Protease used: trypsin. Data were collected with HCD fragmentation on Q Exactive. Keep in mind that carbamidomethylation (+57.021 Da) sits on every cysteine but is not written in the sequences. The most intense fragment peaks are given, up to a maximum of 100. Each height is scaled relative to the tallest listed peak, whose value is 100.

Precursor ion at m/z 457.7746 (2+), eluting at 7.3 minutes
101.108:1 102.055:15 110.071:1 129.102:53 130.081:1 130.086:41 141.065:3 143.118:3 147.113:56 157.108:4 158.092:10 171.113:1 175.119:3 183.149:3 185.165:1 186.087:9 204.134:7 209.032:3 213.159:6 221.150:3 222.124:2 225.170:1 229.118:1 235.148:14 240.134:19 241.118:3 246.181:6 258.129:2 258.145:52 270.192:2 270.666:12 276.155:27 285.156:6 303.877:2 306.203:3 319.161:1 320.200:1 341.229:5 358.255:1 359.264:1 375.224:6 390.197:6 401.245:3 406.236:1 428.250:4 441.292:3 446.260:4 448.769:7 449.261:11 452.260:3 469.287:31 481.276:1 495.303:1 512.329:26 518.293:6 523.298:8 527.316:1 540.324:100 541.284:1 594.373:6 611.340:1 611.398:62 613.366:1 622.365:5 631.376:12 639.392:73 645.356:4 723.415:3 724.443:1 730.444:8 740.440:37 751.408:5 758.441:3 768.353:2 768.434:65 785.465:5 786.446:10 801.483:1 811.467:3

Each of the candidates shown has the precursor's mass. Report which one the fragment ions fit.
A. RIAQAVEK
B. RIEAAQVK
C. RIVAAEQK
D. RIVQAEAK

RIAQAVEK, candidate A. Matched b and y ions by option: 15 for A, 6 for B, 5 for C and 5 for D.

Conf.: 99%
Fragment assignments:
m/z 147.113: y1
m/z 276.155: y2
m/z 375.224: y3
m/z 446.260: y4
m/z 645.356: y6
m/z 758.441: y7
m/z 270.192: b2
m/z 341.229: b3
m/z 469.287: b4
m/z 235.148: b4++
m/z 540.324: b5
m/z 270.666: b5++
m/z 639.392: b6
m/z 320.200: b6++
m/z 768.434: b7
m/z 129.102: y1-H2O
m/z 130.086: y1-NH3
m/z 258.145: y2-H2O
m/z 428.250: y4-H2O
m/z 452.260: b4-NH3
m/z 523.298: b5-NH3
m/z 622.365: b6-NH3
m/z 751.408: b7-NH3
m/z 441.292: a4
m/z 512.329: a5
m/z 611.398: a6
m/z 740.440: a7
m/z 448.769: p-H2O++
m/z 449.261: p-NH3++
m/z 143.118: int AV-CO
m/z 171.113: int AV
m/z 229.118: int VE
m/z 101.108: Imm-K
m/z 102.055: Imm-E
Probable co-eluting peptide: NAVIKADGK [z=2] - b2 186.087, y2 204.134, b3 285.156, y3 319.161, y4 390.197, y5 518.293, y6 631.376, y7 730.444, y8 801.483